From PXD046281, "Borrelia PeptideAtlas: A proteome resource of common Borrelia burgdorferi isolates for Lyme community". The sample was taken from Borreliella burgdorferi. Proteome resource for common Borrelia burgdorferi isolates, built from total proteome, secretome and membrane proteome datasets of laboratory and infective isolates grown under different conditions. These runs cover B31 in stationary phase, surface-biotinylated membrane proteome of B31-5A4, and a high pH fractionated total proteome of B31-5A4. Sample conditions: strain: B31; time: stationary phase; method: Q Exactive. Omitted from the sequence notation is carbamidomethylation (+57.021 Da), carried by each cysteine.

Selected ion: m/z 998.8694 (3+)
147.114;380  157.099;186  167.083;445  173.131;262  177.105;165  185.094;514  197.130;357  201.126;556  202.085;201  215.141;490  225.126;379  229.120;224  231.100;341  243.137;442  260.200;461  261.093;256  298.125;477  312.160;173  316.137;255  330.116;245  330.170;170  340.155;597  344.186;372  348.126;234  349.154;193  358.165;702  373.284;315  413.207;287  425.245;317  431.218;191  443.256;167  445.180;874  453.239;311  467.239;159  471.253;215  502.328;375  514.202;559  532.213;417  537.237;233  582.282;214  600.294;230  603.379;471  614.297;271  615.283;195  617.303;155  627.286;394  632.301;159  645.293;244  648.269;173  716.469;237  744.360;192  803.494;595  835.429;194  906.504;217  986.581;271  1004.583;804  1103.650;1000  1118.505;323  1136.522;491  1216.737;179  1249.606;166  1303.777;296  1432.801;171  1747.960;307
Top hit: unassigned